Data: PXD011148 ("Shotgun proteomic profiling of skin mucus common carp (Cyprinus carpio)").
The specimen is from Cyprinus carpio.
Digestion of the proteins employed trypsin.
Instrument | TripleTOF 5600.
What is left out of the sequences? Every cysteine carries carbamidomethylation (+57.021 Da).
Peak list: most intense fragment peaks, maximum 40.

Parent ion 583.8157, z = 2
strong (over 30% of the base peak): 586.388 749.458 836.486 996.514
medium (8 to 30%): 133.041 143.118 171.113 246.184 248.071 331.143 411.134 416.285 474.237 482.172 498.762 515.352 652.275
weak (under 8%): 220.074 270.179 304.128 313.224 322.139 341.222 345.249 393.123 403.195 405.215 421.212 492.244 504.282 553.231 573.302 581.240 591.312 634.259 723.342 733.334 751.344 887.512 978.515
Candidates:
1) AVCSYAVAVVK (high)
Mods: only the fixed ones
Formula: C52H87N13O15S
Precursor neutral mass: 1165.617 Da
Order taken from the database: A1-V2, V10-K11
What each peak is: 246.184 y2 +VK, 345.249 y3 +V, 416.285 y4 +A, 515.352 y5 +V, 586.388 y6 +A, 749.458 y7 +Y, 836.486 y8 +S, 996.514 y9 +C, 498.762 y9(2+), 171.113 b2 +AV, 331.143 b3 +C, 581.240 b5 +SY, 652.275 b6 +A, 751.344 b7 +V, 978.515 y9-18, 634.259 b6-18, 733.334 b7-18, 143.118 a2, 220.074 internal CS-28, 248.071 internal CS, 270.179 internal VAV, 304.128 internal SYA-18, 322.139 internal SYA, 393.123 internal CSY-18, 405.215 internal YAVA, 411.134 internal CSY, 482.172 internal CSYA, 133.041 immonium C(cam)